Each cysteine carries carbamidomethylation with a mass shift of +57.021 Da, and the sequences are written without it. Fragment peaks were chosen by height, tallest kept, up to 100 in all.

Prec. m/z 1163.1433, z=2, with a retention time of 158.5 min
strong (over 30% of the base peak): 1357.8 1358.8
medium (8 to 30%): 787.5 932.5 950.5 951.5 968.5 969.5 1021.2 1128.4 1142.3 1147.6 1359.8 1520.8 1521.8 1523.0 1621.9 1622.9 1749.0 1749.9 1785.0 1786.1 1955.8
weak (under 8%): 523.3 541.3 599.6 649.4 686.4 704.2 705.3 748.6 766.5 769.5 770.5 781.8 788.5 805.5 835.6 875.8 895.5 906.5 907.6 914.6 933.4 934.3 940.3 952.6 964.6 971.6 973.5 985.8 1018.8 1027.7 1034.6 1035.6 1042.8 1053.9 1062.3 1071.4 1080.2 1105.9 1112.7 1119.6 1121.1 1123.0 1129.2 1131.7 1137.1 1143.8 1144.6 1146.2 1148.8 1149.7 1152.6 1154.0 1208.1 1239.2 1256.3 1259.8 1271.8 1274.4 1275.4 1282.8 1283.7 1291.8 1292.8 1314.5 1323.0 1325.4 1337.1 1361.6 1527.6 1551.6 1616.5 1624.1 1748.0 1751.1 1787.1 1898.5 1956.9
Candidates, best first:
- SPSVGLYTYPILQAADILLYK: 0.99
PTMs: none
Molecular formula: C111H173N23O31
Monoisotopic mass: 2324.2668 Da
Precursor mass error: +2.3 ppm
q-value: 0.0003
Order not fixed by the main ion series: P2-L6, P10-I11, A15-D16, I17-K21
Annotated peaks:
  523.3 b6-H2O
  541.3 b6
  649.4 y5
  686.4 b7-H2O
  787.5 b8-H2O
  788.5 b8-H2O iso1
  805.5 b8
  835.6 y7
  906.5 y8
  907.6 y8 iso1
  950.5 b9-H2O
  951.5 b9-H2O iso1
  968.5 b9
  969.5 b9 iso1
  1034.6 y9
  1035.6 y9 iso1
  1119.6 y20++
  1147.6 y10
  1148.8 y10 iso1
  1291.8 b12
  1292.8 b12 iso1
  1357.8 y12
  1358.8 y12 iso1
  1520.8 y13
  1521.8 y13 iso1
  1621.9 y14
  1622.9 y14 iso1
  1785.0 y15
  1786.1 y15 iso1

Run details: Sample organism: Magallana gigas. The sample: material: gill mitochondria; extract: phosphoprotein-enriched mitochondrial proteins. Cleaved with trypsin. Which fragmentation method? CID. The fragment scans are low resolution (about ±0.5 m/z).